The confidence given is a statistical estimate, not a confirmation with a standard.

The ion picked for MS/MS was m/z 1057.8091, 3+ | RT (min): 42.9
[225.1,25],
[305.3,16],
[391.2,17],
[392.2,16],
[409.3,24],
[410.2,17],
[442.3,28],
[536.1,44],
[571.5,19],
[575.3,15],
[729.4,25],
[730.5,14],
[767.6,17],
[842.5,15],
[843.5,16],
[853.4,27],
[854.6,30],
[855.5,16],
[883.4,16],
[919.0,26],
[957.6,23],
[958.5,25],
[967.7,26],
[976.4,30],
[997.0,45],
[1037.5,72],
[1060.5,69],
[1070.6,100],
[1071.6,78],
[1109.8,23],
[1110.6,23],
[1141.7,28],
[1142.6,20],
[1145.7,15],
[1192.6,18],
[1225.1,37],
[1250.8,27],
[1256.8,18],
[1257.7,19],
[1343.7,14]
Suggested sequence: SPHSPS(ph)PIATPPSQSSSCSDAPMLSTVHSAK (0.70) / SPHS(ph)PSPIATPPSQSSSCSDAPMLSTVHSAK (0.10) / S(ph)PHSPSPIATPPSQSSSCSDAPMLSTVHSAK (0.10)
Species: Mus musculus
Neutral mass: 3170.405 Da
What each peak is (top candidate): y3 at 305.3, b4-H2O at 391.2, b4 at 409.3, y4 at 442.3, y10^2 at 536.1, y11^2 at 571.5, b6-H3PO4 at 575.3, y7 at 729.4, y7+i at 730.5, y15^2 or b15-H2O^2 at 767.6, y8 at 842.5, y17^2 at 854.6, b8 at 883.4, b10-H3PO4 at 957.6, b19^2 at 958.5, b10-H2O at 1037.5, y10 at 1070.6, y10+i at 1071.6, y22^2 at 1109.8, y11 at 1141.7, y11+i at 1142.6, y24-H2O^2 at 1192.6, y12 or b25-H2O^2 at 1256.8, y13 at 1343.7

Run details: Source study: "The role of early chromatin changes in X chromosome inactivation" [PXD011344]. This one is from Mus musculus. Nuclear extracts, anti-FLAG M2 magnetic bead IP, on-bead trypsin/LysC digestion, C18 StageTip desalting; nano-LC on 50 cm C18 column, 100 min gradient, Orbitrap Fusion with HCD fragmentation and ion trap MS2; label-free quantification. Sample details: strain: TX1072 female embryonic stem cell line or derived clone; material: embryonic stem cell nuclear extract; extract: anti-FLAG immunoprecipitation, on-bead digest. Proteins were subjected to digestion with trypsin. Instrument used: Orbitrap Fusion. Fragmentation used: HCD. Low-resolution MS/MS; allow 0.5 m/z on fragment masses.